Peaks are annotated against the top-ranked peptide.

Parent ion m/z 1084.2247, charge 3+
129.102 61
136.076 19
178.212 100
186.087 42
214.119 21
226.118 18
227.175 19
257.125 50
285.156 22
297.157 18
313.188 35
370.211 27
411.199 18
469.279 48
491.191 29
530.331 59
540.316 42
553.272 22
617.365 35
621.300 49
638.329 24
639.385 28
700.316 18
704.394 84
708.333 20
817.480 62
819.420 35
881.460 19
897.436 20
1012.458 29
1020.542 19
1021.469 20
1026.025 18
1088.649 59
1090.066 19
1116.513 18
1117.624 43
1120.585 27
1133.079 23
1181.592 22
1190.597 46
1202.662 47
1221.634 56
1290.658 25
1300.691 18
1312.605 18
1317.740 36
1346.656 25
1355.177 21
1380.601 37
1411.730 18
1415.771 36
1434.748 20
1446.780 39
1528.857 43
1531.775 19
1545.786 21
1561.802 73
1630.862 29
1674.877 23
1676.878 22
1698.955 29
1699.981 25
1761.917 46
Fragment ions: 129.10 [y1-H2O], 530.33 [y5], 617.37 [y6], 704.39 [y7], 817.48 [y8], 881.46 [y17++], 1117.62 [y11], 1133.08 [y22++], 1181.59 [y23-H2O++], 1190.60 [y23++], 1290.66 [y25++], 1317.74 [y13], 1346.66 [y26-NH3++], 1355.18 [y26++], 1411.73 [y27++], 1446.78 [y14], 1561.80 [y15], 1674.88 [y16], 1761.92 [y17]
Best match: IDSLLESIN(deam)SSESLSLDESLSNVISSPTGKK, probability 95%
Modified residues: deamidation on N9 | Molecular formula: C137H232N34O56 | Precursor error: +5.3 ppm | Intensity explained: 36% | Stretches of unproven order: I1-L4, S7-I8, S10-L14, S19-L20, S21-V23, P27-K31

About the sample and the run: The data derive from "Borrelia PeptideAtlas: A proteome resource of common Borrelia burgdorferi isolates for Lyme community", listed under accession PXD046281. The sample is from Borreliella burgdorferi. Conditions of this sample: run type: fraction series; strain: B31-5A4; extract: total proteome, high pH reversed-phase fractionation; fraction: fraction 5.